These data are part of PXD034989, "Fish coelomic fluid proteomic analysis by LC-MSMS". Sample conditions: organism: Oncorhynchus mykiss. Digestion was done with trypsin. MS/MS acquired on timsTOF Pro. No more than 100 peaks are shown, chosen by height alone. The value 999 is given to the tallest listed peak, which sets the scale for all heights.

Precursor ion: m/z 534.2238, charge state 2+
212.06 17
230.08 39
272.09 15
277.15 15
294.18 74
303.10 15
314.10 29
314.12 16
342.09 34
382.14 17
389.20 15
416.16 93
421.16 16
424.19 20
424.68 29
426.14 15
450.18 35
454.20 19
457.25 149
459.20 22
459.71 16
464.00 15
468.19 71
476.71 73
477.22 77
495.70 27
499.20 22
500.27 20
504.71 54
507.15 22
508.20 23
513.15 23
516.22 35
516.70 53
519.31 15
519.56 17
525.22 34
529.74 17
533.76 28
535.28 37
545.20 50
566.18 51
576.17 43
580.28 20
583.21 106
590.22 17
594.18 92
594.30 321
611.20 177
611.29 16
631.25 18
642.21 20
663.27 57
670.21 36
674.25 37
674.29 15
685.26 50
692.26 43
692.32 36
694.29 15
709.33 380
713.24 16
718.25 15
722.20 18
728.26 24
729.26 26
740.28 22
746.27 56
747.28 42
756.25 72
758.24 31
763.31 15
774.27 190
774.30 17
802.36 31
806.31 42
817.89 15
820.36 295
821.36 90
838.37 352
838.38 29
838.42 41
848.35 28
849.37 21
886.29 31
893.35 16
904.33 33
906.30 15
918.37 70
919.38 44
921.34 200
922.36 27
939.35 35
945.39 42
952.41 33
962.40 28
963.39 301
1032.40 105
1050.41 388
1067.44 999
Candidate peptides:
1. DNEDHYFK (99%)
Modified residues: none
Chemical formula: C47H62N12O17
Precursor error: -2.4 ppm
Intensity explained: 60%
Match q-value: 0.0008
Precursor neutral mass: 1066.433 Da
Peaks accounted for: 1067.44 (precursor), 709.33 (y5), 838.37 (y6), 594.30 (y4), 820.36 (y6-H2O), 921.34 (b7), 774.27 (b6), 611.20 (b5), 457.25 (y3), 583.21 (a5), 416.16 (internal DHY), 594.18 (b5-NH3), 821.36 (y6-H2O 13C), 477.22 (y7++ 13C), 294.18 (y2), 476.71 (y7++), 756.25 (b6-H2O), 468.19 (y7-NH3++), 545.20 (internal EDHY), 230.08 (b2), 692.32 (y5-NH3), 342.09 (b3-NH3), 525.22 (precursor-H2O++), 952.41 (y7), 893.35 (a7), 277.15 (y2-NH3)